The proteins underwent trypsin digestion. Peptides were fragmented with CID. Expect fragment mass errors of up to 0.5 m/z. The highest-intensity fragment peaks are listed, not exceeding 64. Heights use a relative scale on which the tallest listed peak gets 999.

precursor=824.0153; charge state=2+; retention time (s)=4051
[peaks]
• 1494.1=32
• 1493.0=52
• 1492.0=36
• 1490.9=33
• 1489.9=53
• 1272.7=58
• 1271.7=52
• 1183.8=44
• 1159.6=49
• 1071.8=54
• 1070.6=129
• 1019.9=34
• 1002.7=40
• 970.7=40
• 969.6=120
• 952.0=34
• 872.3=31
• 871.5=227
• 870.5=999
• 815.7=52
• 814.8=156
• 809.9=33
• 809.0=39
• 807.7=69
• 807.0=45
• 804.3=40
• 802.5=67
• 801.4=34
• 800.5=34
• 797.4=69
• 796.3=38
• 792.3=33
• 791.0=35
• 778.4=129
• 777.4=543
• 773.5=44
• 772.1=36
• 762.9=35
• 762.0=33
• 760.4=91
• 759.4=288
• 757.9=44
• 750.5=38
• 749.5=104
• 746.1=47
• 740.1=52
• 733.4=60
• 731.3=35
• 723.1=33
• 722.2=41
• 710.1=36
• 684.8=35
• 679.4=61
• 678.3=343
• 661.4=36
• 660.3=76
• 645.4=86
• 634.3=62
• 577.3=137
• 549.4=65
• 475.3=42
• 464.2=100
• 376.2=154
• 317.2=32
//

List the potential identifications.
[TMT6plex]-SFLTVPQGLVK[TMT6plex]
Match probability: 0.99

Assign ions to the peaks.
m/z 376.2: y1
m/z 475.3: y2
m/z 645.4: y4
m/z 773.5: y5
m/z 870.5: y6
m/z 969.6: y7
m/z 1070.6: y8
m/z 1183.8: y9
m/z 317.2: b1
m/z 464.2: b2
m/z 577.3: b3
m/z 678.3: b4
m/z 777.4: b5
m/z 1271.7: b10
m/z 660.3: b4-H2O
m/z 759.4: b5-H2O
m/z 549.4: a3
m/z 749.5: a5
m/z 814.8: precursor-H2O++
m/z 679.4: b4 13C
m/z 760.4: b5-H2O 13C
m/z 778.4: b5 13C
m/z 871.5: y6 13C
m/z 970.7: y7 13C
m/z 1071.8: y8 13C

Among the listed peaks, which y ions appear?
y1, y2, y4, y5, y6, y7, y8 and y9.

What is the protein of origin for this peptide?
Glomulin (GLMN, Q92990), residues 360 to 370.

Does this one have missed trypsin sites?
It has none.

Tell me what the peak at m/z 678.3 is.
m/z 678.3 is due to b4, that is, the first 4 residues (SFLT), charge 1+.